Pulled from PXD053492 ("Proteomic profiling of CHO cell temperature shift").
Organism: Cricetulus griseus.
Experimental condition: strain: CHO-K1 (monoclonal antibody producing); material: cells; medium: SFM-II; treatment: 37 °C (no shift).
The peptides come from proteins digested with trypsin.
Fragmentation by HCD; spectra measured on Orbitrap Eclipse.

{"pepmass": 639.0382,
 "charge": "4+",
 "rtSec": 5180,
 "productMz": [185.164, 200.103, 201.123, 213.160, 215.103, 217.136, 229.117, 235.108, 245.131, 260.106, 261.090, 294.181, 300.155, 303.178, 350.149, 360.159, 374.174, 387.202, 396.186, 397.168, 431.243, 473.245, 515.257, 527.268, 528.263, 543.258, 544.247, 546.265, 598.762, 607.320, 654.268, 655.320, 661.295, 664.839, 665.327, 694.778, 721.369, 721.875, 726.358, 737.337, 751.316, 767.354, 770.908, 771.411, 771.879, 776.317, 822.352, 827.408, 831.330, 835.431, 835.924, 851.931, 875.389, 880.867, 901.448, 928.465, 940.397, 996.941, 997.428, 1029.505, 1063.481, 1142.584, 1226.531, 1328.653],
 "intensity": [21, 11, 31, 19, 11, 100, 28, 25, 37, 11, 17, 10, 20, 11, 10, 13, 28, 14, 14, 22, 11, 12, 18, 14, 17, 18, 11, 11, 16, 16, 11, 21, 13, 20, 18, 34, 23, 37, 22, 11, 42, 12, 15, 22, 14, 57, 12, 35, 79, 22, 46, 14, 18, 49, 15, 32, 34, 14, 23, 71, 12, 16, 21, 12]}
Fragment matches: 294.181: y_2 +FK; 431.243: y_3 +H; 546.265: y_4 +D; 661.295: y_5 +D; 776.317: y_6 +D; 875.389: y_7 +V; 1063.481: y_9 +ST; 1226.531: y_10 +Y; 767.354: y_13^2 +GHI; 940.397: y_16^2 +CNE; 996.941: y_17^2 +L; 200.103: b_2 +QA; 528.263: y_4-H2O; 396.186: b_4-H2O; 397.168: b_4-NH3; 543.258: b_5-H2O; 544.247: b_5-NH3; 598.762: b_11-H2O^2
Proposed peptide: QAVDFLCNEGHIYSTVDDDHFK
Estimated confidence: firm, 99%
Chemical formula: C112H161N29O38S | Precursor error: -1.6 ppm | Share of listed intensity explained: 21% | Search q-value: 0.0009 | Residues the ladder does not order: Q1-A2, V3-F5, C7-E9, G10-I12, S14-T15, F21-K22